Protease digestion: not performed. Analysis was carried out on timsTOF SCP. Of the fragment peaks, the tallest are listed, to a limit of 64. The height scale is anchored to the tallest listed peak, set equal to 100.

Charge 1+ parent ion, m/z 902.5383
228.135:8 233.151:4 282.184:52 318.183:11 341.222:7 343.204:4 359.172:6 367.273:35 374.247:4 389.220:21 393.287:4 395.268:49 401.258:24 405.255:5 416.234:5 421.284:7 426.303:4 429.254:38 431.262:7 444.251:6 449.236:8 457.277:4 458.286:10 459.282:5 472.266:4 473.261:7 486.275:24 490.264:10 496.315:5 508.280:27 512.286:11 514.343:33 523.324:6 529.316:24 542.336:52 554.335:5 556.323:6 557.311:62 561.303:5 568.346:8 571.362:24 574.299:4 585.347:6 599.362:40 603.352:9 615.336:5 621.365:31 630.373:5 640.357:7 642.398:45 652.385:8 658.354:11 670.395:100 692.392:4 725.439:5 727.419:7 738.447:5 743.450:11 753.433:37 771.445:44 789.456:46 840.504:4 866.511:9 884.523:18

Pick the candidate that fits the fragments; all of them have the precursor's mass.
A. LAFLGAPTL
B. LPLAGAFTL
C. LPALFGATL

Answer C: LPALFGATL.

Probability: 99%
Peak labels:
ion	m/z
y2	233.151
b3	282.184
internal-LFG	318.183
y4-H2O	343.204
a4	367.273
internal-ALFG	389.220
b4	395.268
internal-PALF	429.254
internal-PALFG	486.275
y5-H2O	490.264
y5	508.280
a5	514.343
b5	542.336
internal-PALFGA	557.311
a6	571.362
b6	599.362
y6-H2O	603.352
y6	621.365
a7	642.398
b7-H2O	652.385
b7	670.395
a8	743.450
b8-H2O	753.433
b8	771.445
y8	789.456
precursor-H2O	884.523